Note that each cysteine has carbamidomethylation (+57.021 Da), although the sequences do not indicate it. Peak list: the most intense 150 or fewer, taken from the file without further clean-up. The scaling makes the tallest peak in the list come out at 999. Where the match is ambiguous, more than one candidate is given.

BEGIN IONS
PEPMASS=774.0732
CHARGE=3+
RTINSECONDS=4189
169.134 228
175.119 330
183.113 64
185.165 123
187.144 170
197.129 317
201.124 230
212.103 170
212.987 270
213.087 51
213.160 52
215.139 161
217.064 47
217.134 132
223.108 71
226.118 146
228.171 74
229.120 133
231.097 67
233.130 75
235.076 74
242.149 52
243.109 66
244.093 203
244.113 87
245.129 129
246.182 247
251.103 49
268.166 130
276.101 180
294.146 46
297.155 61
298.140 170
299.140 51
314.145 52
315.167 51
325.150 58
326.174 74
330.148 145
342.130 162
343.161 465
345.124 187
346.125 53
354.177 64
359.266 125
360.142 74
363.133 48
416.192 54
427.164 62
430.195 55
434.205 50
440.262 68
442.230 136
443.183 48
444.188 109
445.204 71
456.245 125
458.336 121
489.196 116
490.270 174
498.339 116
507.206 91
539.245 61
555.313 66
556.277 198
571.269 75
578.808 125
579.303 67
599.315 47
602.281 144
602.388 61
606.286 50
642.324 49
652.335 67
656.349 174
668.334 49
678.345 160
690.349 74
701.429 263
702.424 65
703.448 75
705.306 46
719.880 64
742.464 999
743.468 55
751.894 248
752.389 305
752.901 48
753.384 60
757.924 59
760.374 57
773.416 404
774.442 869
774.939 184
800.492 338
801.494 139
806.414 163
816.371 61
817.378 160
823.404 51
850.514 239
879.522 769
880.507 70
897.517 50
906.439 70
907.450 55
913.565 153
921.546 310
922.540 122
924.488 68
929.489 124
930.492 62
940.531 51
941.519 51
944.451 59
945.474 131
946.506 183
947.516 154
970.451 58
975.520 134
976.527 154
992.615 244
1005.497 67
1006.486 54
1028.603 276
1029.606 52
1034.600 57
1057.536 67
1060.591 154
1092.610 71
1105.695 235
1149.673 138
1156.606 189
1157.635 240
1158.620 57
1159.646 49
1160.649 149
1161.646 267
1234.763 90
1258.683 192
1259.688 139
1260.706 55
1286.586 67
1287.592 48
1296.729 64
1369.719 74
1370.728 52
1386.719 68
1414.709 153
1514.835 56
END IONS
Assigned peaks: 175.119 -> y1, 197.129 -> b2-CH4SO, 921.546 -> y8, 850.514 -> y7, 1149.673 -> y10, 498.339 -> y4-NH3, 233.130 -> a2, 703.448 -> y6, 1286.586 -> b10, 1296.729 -> y11, 602.388 -> y5, 944.451 -> b16-NH3 2+, 760.374 -> b6, 1006.486 -> b8-H2O, 1287.592 -> b10 13C
Top hit: M(+15.99)LKEQNYTFDIAFTSVLKR - probable
PTMs: oxidation on M1
Elemental formula: C105H166N26O31S
Calculated mass: 2319.1933 Da
Error: +1.9 ppm
Share of listed intensity explained: 10%
Bonds covered: 9 of 18
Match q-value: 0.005
Protein match: Phosphoglycerate mutase (DPMN_164016, A0A9D4ESX3)
Residues: 45-63
Organism: Dreissena polymorpha
Order taken from the database: M1-N6, Y7-T8, S15-K18

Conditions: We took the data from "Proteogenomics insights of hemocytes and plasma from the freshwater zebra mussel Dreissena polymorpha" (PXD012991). Species: Dreissena polymorpha. Digestion enzyme: trypsin. Measurements were performed with Q Exactive as the instrument.